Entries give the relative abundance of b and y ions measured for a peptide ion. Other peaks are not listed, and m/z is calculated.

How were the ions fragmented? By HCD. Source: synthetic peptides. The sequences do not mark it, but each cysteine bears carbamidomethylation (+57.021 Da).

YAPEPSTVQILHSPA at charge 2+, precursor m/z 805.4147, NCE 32
```text
    187.108 76 <y2>
    235.108 24 <b2>
    274.140 32 <y3>
    332.160 9 <b3>
    411.199 35 <y4>
    461.203 9 <b4>
    524.283 19 <y5>
    575.317 96 <y11^2>
    637.367 14 <y6>
    639.838 2 <y12^2>
    688.364 28 <y13^2>
    723.883 6 <y14^2>
    765.425 19 <y7>
    864.494 9 <y8>
    965.541 20 <y9>
    1052.573 12 <y10>
    1149.626 100 <y11>
    1278.669 6 <y12>
    1375.722 11 <y13>
```

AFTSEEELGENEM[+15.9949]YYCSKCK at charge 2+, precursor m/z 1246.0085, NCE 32
```text
    219.113 52 <b2>
    307.143 79 <y2>
    320.160 34 <b3>
    435.238 34 <y3>
    522.270 69 <y4>
    536.235 24 <b5>
    665.278 41 <b6>
    682.301 100 <y5>
    792.810 7 <y12^2>
    794.320 69 <b7>
    845.364 86 <y6>
    907.404 38 <b8>
    978.395 10 <y15^2>
    1008.428 52 <y7>
    1042.916 7 <y16^2>
    1086.432 10 <y17^2>
    1136.956 7 <y18^2>
    1155.463 31 <y8>
    1284.506 10 <y9>
    1336.554 21 <b12>
    1398.549 31 <y10>
    1584.613 55 <y12>
    1697.697 10 <y13>
```

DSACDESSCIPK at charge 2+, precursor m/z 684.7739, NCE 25
```text
    147.113 5 <y1>
    203.066 11 <b2>
    244.166 100 <y2>
    274.103 9 <b3>
    357.250 8 <y3>
    434.134 12 <b4>
    517.280 6 <y4>
    548.226 47 <y9^2>
    549.161 7 <b5>
    583.744 32 <y10^2>
    604.312 17 <y5>
    627.260 3 <y11^2>
    678.204 6 <b6>
    691.344 35 <y6>
    765.236 4 <b7>
    820.387 27 <y7>
    852.268 5 <b8>
    935.414 72 <y8>
    1012.298 5 <b9>
    1095.445 47 <y9>
    1125.382 13 <b10>
    1166.482 12 <y10>
```

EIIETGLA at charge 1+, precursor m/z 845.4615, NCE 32
```text
    203.139 8 <y2>
    243.134 100 <b2>
    356.218 25 <b3>
    361.208 10 <y4>
    485.261 19 <b4>
    490.251 7 <y5>
    643.330 17 <b6>
```

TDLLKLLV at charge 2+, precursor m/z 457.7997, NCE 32
```text
    118.086 57 <y1>
    217.082 100 <b2>
    231.170 17 <y2>
    330.166 37 <b3>
    443.250 21 <b4>
    472.349 39 <y4>
    571.345 11 <b5>
    585.433 39 <y5>
    684.429 43 <b6>
    698.517 20 <y6>
    797.513 20 <b7>
    813.544 12 <y7>
```

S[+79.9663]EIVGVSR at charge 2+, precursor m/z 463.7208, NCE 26
```text
    175.119 2 <y1>
    259.158 2 <y5^2>
    262.151 8 <y2>
    297.048 7 <b2>
    315.700 6 <y6^2>
    361.219 4 <y3>
    410.132 19 <b3>
    418.241 71 <y4>
    509.201 1 <b4>
    517.309 100 <y5>
    630.393 20 <y6>
    759.436 3 <y7>
```

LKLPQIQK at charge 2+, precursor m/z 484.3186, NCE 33
```text
    147.113 12 <y1>
    242.186 31 <b2>
    275.171 8 <y2>
    307.187 3 <y5^2>
    355.270 25 <b3>
    363.729 1 <y6^2>
    388.255 15 <y3>
    427.777 11 <y7^2>
    516.314 5 <y4>
    613.367 100 <y5>
    693.466 1 <b6>
    726.451 60 <y6>
    854.546 5 <y7>
```

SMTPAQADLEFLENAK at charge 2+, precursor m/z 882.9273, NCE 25
```text
    147.113 1 <y1>
    218.150 1 <y2>
    219.080 12 <b2>
    320.127 10 <b3>
    332.193 3 <y3>
    461.235 5 <y4>
    488.217 2 <b5>
    574.320 3 <y5>
    616.276 3 <b6>
    639.322 2 <y11^2>
    687.313 2 <b7>
    721.388 6 <y6>
    723.367 100 <y13^2>
    773.891 33 <y14^2>
    850.430 6 <y7>
    963.515 5 <y8>
    1078.542 11 <y9>
    1149.579 15 <y10>
    1277.637 8 <y11>
    1348.674 4 <y12>
    1445.727 20 <y13>
    1546.775 2 <y14>
```

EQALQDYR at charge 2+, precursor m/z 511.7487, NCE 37
```text
    175.119 23 <y1>
    258.108 7 <b2>
    329.146 3 <b3>
    338.182 100 <y2>
    453.209 14 <y3>
    581.268 28 <y4>
    694.352 22 <y5>
    765.389 41 <y6>
    893.448 15 <y7>
```

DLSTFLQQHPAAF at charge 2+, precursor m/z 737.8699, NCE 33
```text
    166.086 25 <y1>
    229.118 100 <b2>
    237.123 14 <y2>
    308.160 3 <y3>
    316.150 23 <b3>
    405.213 53 <y4>
    417.198 8 <b4>
    456.240 3 <y8^2>
    529.775 4 <y9^2>
    542.272 33 <y5>
    564.266 10 <b5>
    655.330 5 <b12^2>
    670.331 13 <y6>
    677.350 3 <b6>
    798.389 25 <y7>
    805.409 2 <b7>
    911.473 41 <y8>
    1058.542 22 <y9>
    1159.589 11 <y10>
    1246.621 12 <y11>
```

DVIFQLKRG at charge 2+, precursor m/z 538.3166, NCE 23
```text
    215.103 38 <b2>
    232.140 13 <y2>
    301.193 2 <y5^2>
    328.187 34 <b3>
    360.235 10 <y3>
    374.727 37 <y6^2>
    422.750 4 <b7^2>
    431.269 100 <y7^2>
    473.319 16 <y4>
    475.255 8 <b4>
    480.803 24 <y8^2>
    500.801 17 <b8^2>
    601.378 32 <y5>
    603.314 6 <b5>
    716.398 5 <b6>
    748.446 61 <y6>
    844.493 2 <b7>
    861.531 22 <y7>
```

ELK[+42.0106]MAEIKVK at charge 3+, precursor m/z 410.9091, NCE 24
```text
    147.113 10 <y1>
    187.642 1 <y3^2>
    243.134 3 <b2>
    244.184 26 <y4^2>
    246.181 11 <y2>
    308.705 6 <y5^2>
    344.224 47 <y6^2>
    374.276 19 <y3>
    409.744 100 <y7^2>
    413.239 7 <b3>
    487.360 30 <y4>
    494.797 84 <y8^2>
    544.280 1 <b4>
    551.339 6 <y9^2>
    615.317 3 <b5>
    616.403 26 <y5>
    687.440 35 <y6>
    818.480 5 <y7>
```

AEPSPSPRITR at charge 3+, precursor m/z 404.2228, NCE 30
```text
    175.119 5 <y1>
    201.087 12 <b2>
    276.167 2 <y2>
    321.706 2 <y5^2>
    365.222 2 <y6^2>
    413.748 50 <y7^2>
    457.264 38 <y8^2>
    505.791 100 <y9^2>
    826.489 2 <y7>
```

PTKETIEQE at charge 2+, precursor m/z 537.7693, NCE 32
```text
    148.060 57 <y1>
    199.108 16 <b2>
    276.119 17 <y2>
    335.692 31 <b6^2>
    456.245 15 <b4>
    464.243 20 <b8^2>
    557.293 18 <b5>
    670.377 100 <b6>
    799.420 32 <b7>
    876.431 10 <y7>
    927.478 9 <b8>
```